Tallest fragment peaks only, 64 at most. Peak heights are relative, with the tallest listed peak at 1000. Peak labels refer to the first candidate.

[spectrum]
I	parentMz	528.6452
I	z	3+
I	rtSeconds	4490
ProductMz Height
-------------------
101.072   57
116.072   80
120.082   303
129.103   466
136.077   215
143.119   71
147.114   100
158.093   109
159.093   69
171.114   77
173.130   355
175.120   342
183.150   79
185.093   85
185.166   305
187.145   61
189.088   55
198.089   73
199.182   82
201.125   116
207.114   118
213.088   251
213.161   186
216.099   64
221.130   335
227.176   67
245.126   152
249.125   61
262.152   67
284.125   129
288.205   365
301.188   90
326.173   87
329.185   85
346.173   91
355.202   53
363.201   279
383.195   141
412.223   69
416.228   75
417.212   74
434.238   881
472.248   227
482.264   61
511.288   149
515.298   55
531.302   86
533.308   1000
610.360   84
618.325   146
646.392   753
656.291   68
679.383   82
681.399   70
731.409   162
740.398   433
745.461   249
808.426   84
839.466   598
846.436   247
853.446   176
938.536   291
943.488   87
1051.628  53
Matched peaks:
mz,ion
175.120,y1
262.152,y2
363.201,y3
434.238,y4
533.308,y5
646.392,y6
745.461,y7
216.099,b3
329.185,b4
740.398,b8
839.466,b9
938.536,b10
1051.628,b11
158.093,y1-NH3
245.126,y2-NH3
346.173,y3-NH3
416.228,y4-H2O
417.212,y4-NH3
515.298,y5-H2O
198.089,b3-H2O
301.188,a4
143.119,internal GL-CO
171.114,internal GL
185.093,internal PD-CO
185.166,internal VL-CO
189.088,internal TS
213.088,internal PD
213.161,internal VL
284.125,internal PDA
383.195,internal PDAV
412.223,internal KPDA
482.264,internal PDAVV
Matches:
1. ASGLKPDAVVLVATSR (high)
PTMs: none
Precursor mass error: +6.0 ppm
Backbone bonds with an ion: 10 of 15
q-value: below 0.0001
Source protein: Mis12p (MIS12, A0A1D8PRL4)
Position in protein: 776-791
Taxon: Candida albicans
Neutral mass: 1582.914 Da
Order taken from the database: A1-G3, K5-A8

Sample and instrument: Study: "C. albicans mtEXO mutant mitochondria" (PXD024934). Source species: Candida albicans. Recorded for this sample: material: isolated mitochondria; extract: FASP trypsin digest. Digest: trypsin. Data were collected with HCD fragmentation on LTQ Orbitrap Elite.